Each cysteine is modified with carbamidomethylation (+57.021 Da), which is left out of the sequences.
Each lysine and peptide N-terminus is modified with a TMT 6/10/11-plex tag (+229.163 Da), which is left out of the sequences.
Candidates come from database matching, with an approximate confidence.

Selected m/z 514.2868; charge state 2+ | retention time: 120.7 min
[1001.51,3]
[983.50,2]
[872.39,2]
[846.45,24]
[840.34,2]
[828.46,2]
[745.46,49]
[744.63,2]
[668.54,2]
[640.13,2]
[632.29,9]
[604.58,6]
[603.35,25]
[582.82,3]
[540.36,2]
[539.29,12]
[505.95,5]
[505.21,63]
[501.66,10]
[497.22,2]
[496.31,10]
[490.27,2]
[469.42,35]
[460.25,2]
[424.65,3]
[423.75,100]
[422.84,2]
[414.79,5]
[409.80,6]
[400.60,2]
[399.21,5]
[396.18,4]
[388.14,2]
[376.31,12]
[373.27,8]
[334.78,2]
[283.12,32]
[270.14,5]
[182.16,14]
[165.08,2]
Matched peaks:
182.16: y1 +Y
283.12: y2 +T
396.18: y3 +L
388.14: b2 +AS
632.29: b4 +PF
745.46: b5 +L
846.45: b6 +T
828.46: b6-H2O
505.21: p-H2O++
Candidates, best first: {"ASPFLTY": "probable, 95%"}
Molecular formula: C47[13C]4H75N8[15N]O13; Monoisotopic mass: 1026.5589 Da; Precursor mass error: +0.2 ppm; Bond coverage: 4 of 6; Protein: Narbonolide/10-deoxymethynolide synthase PikA1 (PAPYR_8948, A0ABQ8U9J5); Location: 13395-13401; Termini: one end was not made by the enzyme; Order taken from the database: A1-S2, P3-F4

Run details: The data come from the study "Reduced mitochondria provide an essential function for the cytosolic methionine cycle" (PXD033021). Organism(s): Paratrimastix pyriformis. Experimental condition: material: cells; tmt channels: differential centrifugation subcellular fractions (LOPIT). The protease used was trypsin. MS2 spectra: CID, acquired on Orbitrap Fusion. Fragment m/z values are accurate only to about 0.5.